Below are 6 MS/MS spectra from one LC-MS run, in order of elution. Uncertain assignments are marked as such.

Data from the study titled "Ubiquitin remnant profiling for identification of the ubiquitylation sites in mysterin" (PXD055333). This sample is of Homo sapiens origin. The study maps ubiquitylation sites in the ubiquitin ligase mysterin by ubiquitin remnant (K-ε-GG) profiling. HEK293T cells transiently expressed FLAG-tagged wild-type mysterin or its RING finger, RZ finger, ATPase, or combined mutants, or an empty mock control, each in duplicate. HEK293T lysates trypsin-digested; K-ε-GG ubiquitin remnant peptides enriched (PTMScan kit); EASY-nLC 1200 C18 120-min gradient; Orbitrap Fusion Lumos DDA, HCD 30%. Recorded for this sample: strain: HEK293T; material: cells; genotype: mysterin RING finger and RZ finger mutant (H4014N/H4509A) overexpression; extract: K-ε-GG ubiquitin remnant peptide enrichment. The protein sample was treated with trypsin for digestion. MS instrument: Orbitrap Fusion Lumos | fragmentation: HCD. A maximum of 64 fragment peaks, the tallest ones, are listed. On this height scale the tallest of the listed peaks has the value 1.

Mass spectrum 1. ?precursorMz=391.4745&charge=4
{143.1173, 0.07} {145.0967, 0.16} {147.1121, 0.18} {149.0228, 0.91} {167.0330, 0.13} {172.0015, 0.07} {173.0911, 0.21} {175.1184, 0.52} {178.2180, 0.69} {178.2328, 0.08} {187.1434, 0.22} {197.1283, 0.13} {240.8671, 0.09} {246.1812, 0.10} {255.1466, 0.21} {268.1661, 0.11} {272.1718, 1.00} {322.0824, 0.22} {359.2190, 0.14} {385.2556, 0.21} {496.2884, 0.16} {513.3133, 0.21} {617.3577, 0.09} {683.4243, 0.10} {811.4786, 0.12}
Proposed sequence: ATLSK[+114.0429]HQAVQLPR
Probability correct: 0.99
Modifications: a diglycine remnant of ubiquitin on K5
Calculated monoisotopic mass: 1561.8689 Da
Matched intensity: 49%
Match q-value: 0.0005
Annotated peaks: 272.1718 (y2) | 175.1184 (y1) | 173.0911 (b2) | 513.3133 (y4) | 255.1466 (y2-NH3) | 385.2556 (y3) | 496.2884 (y4-NH3) | 145.0967 (a2) | 811.4786 (y7) | 268.1661 (b3-H2O) | 683.4243 (y6)

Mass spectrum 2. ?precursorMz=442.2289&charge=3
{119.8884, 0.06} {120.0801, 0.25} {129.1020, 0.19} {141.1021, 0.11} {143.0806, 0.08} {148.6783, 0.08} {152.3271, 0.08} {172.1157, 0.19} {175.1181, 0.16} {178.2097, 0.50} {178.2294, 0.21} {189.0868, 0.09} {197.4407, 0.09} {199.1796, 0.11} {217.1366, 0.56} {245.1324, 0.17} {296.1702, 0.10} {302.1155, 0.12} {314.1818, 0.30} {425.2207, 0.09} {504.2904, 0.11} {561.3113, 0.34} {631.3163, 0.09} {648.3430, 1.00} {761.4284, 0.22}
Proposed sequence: MLTSMLSGSK[+114.0429]R
Probability correct: 0.99
Modifications: a diglycine remnant of ubiquitin on K10
Calculated monoisotopic mass: 1323.6639 Da
Matched intensity: 52%
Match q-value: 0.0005
Annotated peaks: 648.3430 (y5) | 217.1366 (a2) | 561.3113 (y4) | 761.4284 (y6) | 245.1324 (b2) | 175.1181 (y1) | 504.2904 (y3) | 631.3163 (y5-NH3) | 189.0868 (internal TS)

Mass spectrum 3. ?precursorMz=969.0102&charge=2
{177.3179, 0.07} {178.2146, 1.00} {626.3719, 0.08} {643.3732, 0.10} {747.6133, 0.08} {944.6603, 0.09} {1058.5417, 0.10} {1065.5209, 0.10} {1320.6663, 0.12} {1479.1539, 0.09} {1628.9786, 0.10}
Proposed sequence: NLFK[+114.0429]YVGETQPTGQIK
Probability correct: 0.90
Modifications: a diglycine remnant of ubiquitin on K4
Calculated monoisotopic mass: 1936.0054 Da
Matched intensity: 22%
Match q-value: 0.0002
Annotated peaks: 1320.6663 (y12) | 1058.5417 (y10) | 643.3732 (y6) | 1065.5209 (b8)

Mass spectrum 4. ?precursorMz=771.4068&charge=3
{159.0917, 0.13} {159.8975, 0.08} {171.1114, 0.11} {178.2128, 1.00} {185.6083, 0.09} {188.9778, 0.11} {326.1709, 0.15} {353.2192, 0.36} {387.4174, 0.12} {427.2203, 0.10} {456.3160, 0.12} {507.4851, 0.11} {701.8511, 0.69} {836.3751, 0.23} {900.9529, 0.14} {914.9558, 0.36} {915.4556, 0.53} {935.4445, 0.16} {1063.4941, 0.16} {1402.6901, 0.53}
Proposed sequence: LGLSIPDLTPK[+114.0429]QVDMWQTR
Probability correct: 0.90
Modifications: a diglycine remnant of ubiquitin on K11
Calculated monoisotopic mass: 2311.1995 Da
Matched intensity: 66%
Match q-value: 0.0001
Annotated peaks: 701.8511 (y10++) | 1402.6901 (y10) | 915.4556 (y14++ isotope) | 353.2192 (b4-H2O) | 914.9558 (y14++) | 836.3751 (y6) | 935.4445 (y7) | 1063.4941 (y8) | 326.1709 (internal IPD) | 159.0917 (imm. W) | 171.1114 (b2) | 427.2203 (internal PDLT)

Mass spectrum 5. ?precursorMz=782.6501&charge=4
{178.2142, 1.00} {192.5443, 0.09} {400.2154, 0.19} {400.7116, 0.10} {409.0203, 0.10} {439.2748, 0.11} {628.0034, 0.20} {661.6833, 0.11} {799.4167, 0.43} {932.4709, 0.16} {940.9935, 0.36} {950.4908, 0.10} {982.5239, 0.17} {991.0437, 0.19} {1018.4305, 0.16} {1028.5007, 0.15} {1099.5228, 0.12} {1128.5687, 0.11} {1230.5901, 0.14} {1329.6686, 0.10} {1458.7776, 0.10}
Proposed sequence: FGTEWAQNTIVPK[+114.0429]VLVMANDPNYLHR
Probability correct: 0.60
Annotated peaks: 799.4167 (y6) | 940.9935 (y15++) | 400.2154 (y6++) | 932.4709 (y15-NH3++) | 1018.4305 (b9-NH3) | 1028.5007 (y8) | 1230.5901 (y10) | 1099.5228 (y9)

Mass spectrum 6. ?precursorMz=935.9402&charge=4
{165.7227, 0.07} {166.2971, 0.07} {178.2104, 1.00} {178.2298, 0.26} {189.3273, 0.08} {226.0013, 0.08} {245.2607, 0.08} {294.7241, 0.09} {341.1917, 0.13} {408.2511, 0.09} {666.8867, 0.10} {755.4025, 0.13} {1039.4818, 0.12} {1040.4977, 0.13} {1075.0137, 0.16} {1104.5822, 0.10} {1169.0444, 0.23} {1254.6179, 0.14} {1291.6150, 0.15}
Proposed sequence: RMWPLAFGSGMGLGMAYSNC[+57.0215]QHDFQAPYLLHGK
Probability correct: 0.60
Annotated peaks: 1169.0444 (y20++) | 1075.0137 (y18++) | 1291.6150 (b12) | 755.4025 (b6) | 341.1917 (y3) | 1039.4818 (y17++)